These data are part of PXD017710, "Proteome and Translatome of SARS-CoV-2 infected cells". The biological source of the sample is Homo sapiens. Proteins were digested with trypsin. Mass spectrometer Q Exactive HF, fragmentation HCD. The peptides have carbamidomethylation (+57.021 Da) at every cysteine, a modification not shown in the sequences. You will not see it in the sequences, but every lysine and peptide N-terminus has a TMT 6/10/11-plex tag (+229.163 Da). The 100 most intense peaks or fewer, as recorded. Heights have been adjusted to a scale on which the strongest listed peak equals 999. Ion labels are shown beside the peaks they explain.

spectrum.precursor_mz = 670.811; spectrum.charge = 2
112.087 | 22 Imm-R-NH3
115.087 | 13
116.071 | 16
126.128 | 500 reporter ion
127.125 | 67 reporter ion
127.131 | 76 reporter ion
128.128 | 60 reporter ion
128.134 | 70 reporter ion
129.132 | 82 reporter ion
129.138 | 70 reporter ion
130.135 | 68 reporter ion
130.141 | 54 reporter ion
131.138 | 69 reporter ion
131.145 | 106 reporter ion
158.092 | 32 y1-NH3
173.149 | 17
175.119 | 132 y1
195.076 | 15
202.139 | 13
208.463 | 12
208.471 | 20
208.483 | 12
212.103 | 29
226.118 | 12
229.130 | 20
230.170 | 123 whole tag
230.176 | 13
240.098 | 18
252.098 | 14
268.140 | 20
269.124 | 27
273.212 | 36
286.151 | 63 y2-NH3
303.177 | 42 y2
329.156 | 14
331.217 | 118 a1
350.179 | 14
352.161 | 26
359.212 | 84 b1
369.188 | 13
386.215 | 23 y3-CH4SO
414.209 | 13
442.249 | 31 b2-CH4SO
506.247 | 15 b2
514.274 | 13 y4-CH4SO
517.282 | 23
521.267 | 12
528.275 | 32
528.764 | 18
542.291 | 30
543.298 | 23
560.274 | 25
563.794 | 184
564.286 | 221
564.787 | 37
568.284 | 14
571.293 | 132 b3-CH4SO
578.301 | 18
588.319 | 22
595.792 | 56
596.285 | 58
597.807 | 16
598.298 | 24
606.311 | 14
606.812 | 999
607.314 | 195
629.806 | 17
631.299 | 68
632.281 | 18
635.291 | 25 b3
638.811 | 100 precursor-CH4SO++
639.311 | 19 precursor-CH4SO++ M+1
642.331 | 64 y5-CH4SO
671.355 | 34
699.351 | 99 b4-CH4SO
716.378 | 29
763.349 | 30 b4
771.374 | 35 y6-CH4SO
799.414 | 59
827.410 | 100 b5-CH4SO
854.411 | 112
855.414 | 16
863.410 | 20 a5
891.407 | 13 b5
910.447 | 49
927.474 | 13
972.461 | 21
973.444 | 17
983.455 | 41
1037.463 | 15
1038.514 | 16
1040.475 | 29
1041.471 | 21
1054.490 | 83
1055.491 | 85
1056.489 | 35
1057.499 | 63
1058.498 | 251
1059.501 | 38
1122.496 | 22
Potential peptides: {"EM(ox)EQQM(ox)QR": 0.90}
Formula: C49[13C]4H90N15[15N]O20S2; Backbone bonds with an ion: 7 of 7; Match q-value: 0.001; Precursor neutral mass: 1339.607 Da; Residues whose order the peaks leave open: none